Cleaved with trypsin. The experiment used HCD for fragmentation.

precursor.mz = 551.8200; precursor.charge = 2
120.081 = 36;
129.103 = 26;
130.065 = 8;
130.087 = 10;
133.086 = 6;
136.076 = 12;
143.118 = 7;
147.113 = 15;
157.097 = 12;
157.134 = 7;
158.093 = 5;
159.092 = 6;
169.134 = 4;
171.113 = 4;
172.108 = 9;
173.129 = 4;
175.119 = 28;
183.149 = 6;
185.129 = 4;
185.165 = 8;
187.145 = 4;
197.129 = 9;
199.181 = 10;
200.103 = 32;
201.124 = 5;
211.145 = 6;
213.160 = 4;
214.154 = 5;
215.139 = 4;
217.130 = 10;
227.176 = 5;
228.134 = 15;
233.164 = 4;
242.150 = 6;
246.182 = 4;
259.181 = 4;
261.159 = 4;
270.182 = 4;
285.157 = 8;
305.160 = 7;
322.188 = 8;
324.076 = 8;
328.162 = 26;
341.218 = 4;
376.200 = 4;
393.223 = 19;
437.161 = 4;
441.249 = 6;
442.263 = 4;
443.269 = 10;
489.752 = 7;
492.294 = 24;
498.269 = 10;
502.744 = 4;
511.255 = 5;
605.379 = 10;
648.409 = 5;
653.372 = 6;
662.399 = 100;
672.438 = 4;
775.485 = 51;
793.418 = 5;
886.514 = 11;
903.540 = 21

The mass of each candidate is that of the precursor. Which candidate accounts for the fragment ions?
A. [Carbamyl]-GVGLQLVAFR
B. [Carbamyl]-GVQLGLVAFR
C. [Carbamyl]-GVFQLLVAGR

[Carbamyl]-GVQLGLVAFR (B).

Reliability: very strong
Ion assignments:
120.081: immonium F
143.118: int(LG-CO)
158.093: y1-NH3
171.113: int(LG)
172.108: a2
175.119: y1
185.165: int(LV-CO)
200.103: b2
213.160: int(LV)
214.154: int(QL-CO)
228.134: int(VQ)
242.150: int(QL)
270.182: int(GLV)
305.160: y2-NH3
322.188: y2
328.162: b3
341.218: int(VQL)
376.200: y3-NH3
393.223: y3
441.249: b4
492.294: y4
498.269: b5
605.379: y5
662.399: y6
775.485: y7
886.514: y8-NH3
903.540: y8